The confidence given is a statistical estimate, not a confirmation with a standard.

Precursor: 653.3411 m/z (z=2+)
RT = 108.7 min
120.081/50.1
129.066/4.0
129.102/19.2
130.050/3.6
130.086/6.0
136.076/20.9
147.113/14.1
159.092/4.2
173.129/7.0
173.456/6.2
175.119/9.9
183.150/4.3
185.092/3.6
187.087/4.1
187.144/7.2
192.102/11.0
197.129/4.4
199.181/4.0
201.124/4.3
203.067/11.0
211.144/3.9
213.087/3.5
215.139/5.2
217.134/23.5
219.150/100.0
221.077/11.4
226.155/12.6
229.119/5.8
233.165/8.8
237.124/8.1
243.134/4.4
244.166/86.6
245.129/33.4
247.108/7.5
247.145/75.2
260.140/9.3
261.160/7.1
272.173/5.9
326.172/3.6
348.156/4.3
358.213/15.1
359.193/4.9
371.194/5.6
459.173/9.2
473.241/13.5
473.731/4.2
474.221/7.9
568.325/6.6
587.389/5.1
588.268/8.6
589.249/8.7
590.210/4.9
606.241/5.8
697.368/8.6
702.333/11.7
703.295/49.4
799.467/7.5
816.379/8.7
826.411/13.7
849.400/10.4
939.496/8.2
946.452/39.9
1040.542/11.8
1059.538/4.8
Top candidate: VFLPFIDDDPK, probability 99%
Mods: none; Formula: C63H92N12O18; Explained intensity: 73%; Backbone bonds with an ion: 9 of 10; Taxon: Fusobacterium nucleatum; Neutral mass: 1304.668 Da; Order not fixed by the main ion series: V1-F2
Interpreted peaks:
120.081/50.1 "imm(F)"
129.066/4.0 "n/a"
129.102/19.2 "y1-H2O"
130.050/3.6 "n/a"
130.086/6.0 "y1-NH3"
136.076/20.9 "n/a"
147.113/14.1 "y1"
159.092/4.2 "n/a"
173.129/7.0 "n/a"
173.456/6.2 "n/a"
175.119/9.9 "n/a"
183.150/4.3 "LP-CO internal"
185.092/3.6 "DP-CO internal"
187.087/4.1 "n/a"
187.144/7.2 "n/a"
192.102/11.0 "n/a"
197.129/4.4 "n/a"
199.181/4.0 "n/a"
201.124/4.3 "ID-CO internal"
203.067/11.0 "n/a"
211.144/3.9 "LP internal"
213.087/3.5 "DP internal"
215.139/5.2 "n/a"
217.134/23.5 "PF-CO internal"
219.150/100.0 "a2"
221.077/11.4 "n/a"
226.155/12.6 "y2-H2O"
229.119/5.8 "ID internal"
233.165/8.8 "FL-CO internal"
237.124/8.1 "n/a"
243.134/4.4 "n/a"
244.166/86.6 "y2"
245.129/33.4 "PF internal"
247.108/7.5 "n/a"
247.145/75.2 "b2"
260.140/9.3 "n/a"
261.160/7.1 "FL internal"
272.173/5.9 "n/a"
326.172/3.6 "n/a"
348.156/4.3 "n/a"
358.213/15.1 "FLP internal"
359.193/4.9 "y3"
371.194/5.6 "n/a"
459.173/9.2 "IDDD internal"
473.241/13.5 "PFID internal"
473.731/4.2 "y8^2+"
474.221/7.9 "y4"
568.325/6.6 "n/a"
587.389/5.1 "n/a"
588.268/8.6 "PFIDD internal"
589.249/8.7 "y5"
590.210/4.9 "n/a"
606.241/5.8 "n/a"
697.368/8.6 "n/a"
702.333/11.7 "y6"
703.295/49.4 "PFIDDD internal"
799.467/7.5 "n/a"
816.379/8.7 "n/a"
826.411/13.7 "n/a"
849.400/10.4 "y7"
939.496/8.2 "n/a"
946.452/39.9 "y8"
1040.542/11.8 "n/a"
1059.538/4.8 "y9"
Likely co-fragmented peptide: YTTLEEFVFR (2+), giving y1 at 175.119, y4 at 568.325, y5 at 697.368, y6 at 826.411, y7 at 939.496, y8 at 1040.542

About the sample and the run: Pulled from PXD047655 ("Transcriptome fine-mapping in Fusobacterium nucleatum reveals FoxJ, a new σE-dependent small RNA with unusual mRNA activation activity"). The sample analysed here came from Fusobacterium nucleatum subsp. nucleatum ATCC 23726. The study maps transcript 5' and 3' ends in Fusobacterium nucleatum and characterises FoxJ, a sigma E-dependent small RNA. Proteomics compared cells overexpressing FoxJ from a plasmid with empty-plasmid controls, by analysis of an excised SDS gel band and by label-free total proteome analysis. Recorded for this sample: strain: ATCC 23726; material: cells; genome: NZ_CP028109.1. The peptides result from digestion with trypsin. Spectra were recorded on Orbitrap Fusion using HCD fragmentation.